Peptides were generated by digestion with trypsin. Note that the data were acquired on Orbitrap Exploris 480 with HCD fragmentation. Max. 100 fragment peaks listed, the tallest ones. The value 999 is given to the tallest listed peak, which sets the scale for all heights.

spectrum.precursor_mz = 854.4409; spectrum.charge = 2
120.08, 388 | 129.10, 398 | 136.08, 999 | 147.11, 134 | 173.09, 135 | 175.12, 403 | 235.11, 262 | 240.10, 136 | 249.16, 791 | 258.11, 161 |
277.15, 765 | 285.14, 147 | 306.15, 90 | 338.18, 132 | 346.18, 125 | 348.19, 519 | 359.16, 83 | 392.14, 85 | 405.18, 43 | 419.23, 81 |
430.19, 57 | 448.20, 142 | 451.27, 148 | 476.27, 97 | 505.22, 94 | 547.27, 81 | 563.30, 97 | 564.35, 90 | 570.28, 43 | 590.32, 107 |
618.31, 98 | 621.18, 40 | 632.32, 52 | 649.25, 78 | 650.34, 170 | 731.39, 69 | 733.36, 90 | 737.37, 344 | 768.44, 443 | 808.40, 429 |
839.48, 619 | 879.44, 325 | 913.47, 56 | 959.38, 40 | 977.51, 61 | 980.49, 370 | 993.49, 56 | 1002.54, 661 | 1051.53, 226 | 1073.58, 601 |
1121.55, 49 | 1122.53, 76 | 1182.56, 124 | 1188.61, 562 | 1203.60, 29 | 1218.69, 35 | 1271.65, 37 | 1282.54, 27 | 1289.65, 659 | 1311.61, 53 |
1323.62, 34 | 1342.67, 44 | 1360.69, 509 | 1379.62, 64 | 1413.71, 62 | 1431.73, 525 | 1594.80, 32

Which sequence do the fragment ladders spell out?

Precursor at m/z 854.4409 and 2+, hence neutral mass 1706.867 Da.

y series | from C-terminus | start H2O + H+ (19.018):
y1 175.12: +156.10 = R
y2 338.18: +163.06 = Y
y3 451.27: +113.09 = L/I
y4 564.35: +113.08 = L/I
y6 768.44: +204.09 = a gap, perhaps F + G
y7 839.48: +71.04 = A
y8 1002.54: +163.06 = Y
y9 1073.58: +71.04 = A
y10 1188.61: +115.03 = D
y11 1289.65: +101.04 = T
y12 1360.69: +71.04 = A
y13 1431.73: +71.04 = A
y14 1594.80: +163.07 = Y
The last y ion falls 113.07 short of MH+, which corresponds to L/I

b series, read from the N-terminus, starting from a proton (1.007):
b2 277.15: +276.14 = a gap, perhaps L/I + Y
b3 348.19: +71.04 = A
b4 419.23: +71.04 = A

Result: LYAATDAYA[gap 204.09]LLYR, incomplete where a mass is shown. Each L may be isoleucine.

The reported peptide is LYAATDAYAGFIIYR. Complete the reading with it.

The gap of 204.09 is GF, calculated 204.090.
Whole peptide: calculated 1706.867 Da, measured 1706.867.

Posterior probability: 99%
Peak labels: imm(F) 120.08, imm(Y) 136.08, int. AT 173.09, y1 175.12, int. YA 235.11, a2 249.16, b2 277.15, int. YAA 306.15, y2 338.18, b3 348.19, int. AATD 359.16, b4 419.23, y3 451.27, y4 564.35, y6 768.44, y7 839.48, y8 1002.54, y9 1073.58, y10 1188.61, y11-H2O 1271.65, y11 1289.65, y12-H2O 1342.67, y12 1360.69, y13-H2O 1413.71, y13 1431.73, y14 1594.80